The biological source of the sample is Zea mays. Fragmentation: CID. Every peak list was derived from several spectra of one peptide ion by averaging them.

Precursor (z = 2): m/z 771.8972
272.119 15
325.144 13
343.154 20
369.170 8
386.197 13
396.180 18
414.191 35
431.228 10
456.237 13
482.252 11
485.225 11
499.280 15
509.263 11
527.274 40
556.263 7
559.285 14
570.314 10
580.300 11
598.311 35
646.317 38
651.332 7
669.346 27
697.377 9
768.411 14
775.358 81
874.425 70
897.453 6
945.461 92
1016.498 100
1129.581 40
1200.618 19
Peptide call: EAAAALAAVESQQQR, secure, 99%
Modified residues: none | Calculated monoisotopic mass: 1541.7798 Da | Share of listed intensity explained: 93% | Cleavages seen: 10 of 14 | Order taken from the database: E1-A3, Q13-R15
Fragment annotation:
1016.50,y9
945.46,y8
775.36,y6
874.43,y7
527.27,b6
1129.58,y10
646.32,y5
414.19,b5
598.31,b7
669.35,b8
343.15,b4
1200.62,y11
396.18,b5-H2O
272.12,b3
499.28,a6
559.29,y4
768.41,b9
386.20,a5
325.14,b4-H2O
580.30,b7-H2O
509.26,b6-H2O
431.23,y3
570.31,a7
651.33,b8-H2O
897.45,b10